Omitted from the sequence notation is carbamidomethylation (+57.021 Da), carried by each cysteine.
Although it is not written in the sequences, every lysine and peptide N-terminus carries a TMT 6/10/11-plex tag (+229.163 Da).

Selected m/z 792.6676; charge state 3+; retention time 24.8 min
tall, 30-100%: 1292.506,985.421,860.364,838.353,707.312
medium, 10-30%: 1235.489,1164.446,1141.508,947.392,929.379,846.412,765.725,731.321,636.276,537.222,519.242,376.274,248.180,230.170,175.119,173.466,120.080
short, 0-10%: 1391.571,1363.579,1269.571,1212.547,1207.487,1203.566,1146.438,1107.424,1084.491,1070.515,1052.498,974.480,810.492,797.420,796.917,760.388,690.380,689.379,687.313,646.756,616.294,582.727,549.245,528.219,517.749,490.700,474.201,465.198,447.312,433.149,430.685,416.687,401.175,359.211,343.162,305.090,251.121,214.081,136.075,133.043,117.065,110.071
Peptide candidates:
1. ECPN[+0.9840]ESCGAGVFMASMQDR, 99%
Modified residues: deamidation on N4; Precursor mass error: -1.8 ppm; Explained intensity: 71%; Source protein: 40S ribosomal protein S27a-like protein (CTHT_0018840, G0S2X5); Organism: Chaetomium thermophilum
Fragment ions:
120.08 F immonium
133.04 C(cam) immonium
175.12 y(1)
230.17 whole tag
305.09 internal SCG
359.21 b(1)
401.18 y(3)-NH3
519.24 b(2)
549.25 y(4)
616.29 b(3)
636.28 y(5)
707.31 y(6)
731.32 b(4)
838.35 y(7)
860.36 b(5)
929.38 y(17)²⁺
947.39 b(6)
985.42 y(8)
1084.49 y(9)
1107.42 b(7)
1141.51 y(10)
1146.44 b(8)-H2O
1164.45 b(8)
1207.49 a(9)
1212.55 y(11)
1235.49 b(9)
1269.57 y(12)
1292.51 b(10)
1363.58 a(11)
1391.57 b(11)

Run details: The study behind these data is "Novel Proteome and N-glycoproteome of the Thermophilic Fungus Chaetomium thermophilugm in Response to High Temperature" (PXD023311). Sample organism: Thermochaetoides thermophila. Recorded for this sample: strain: CGMCC 3.17990; material: mycelium; medium: CCM medium; time: 3 days growth; temperature: 30, 50 and 55 °C mixed in one TMT set; fraction: 4. The peptides come from proteins digested with trypsin. How were the spectra acquired? On Q Exactive Plus, using HCD.